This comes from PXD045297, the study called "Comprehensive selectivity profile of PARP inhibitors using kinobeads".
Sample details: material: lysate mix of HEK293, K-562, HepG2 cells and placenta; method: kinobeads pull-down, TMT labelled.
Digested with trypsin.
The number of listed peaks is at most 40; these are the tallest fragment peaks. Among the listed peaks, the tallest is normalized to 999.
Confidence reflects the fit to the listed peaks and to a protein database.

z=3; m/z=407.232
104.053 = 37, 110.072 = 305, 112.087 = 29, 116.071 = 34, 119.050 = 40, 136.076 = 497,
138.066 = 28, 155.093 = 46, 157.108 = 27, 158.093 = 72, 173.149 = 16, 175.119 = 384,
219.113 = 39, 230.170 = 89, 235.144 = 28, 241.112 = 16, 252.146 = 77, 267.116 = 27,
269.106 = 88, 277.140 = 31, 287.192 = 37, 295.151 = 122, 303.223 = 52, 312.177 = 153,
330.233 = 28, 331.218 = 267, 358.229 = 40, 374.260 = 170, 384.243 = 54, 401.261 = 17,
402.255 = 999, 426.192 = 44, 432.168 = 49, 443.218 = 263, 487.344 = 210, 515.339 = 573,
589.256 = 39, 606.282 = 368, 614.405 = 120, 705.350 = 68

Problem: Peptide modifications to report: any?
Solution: Yes, this peptide has a TMT 6/10/11-plex tag on the N-terminus.

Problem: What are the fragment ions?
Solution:
ion	m/z
y1+	175.119
y2+	312.177
y3+	443.218
y4+	606.282
y5+	705.350
b1+	331.218
b2+	402.255
b3+	515.339
b4+	614.405
y1-H2O+	157.108
y1-NH3+	158.093
y2-NH3+	295.151
y3-NH3+	426.192
y4-NH3+	589.256
b2-H2O+	384.243
a1+	303.223
a2+	374.260
a3+	487.344
int MH-CO	241.112
int MH	269.106
int YMH	432.168
imm(M)	104.053
imm(H)	110.072
imm(R-NH3)	112.087
imm(Y)	136.076
tag ion	230.170

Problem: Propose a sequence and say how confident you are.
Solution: [+229.1629]-TAIVYMHR
Confidence in the match: firm

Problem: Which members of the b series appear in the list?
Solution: b1, b2, b3 and b4.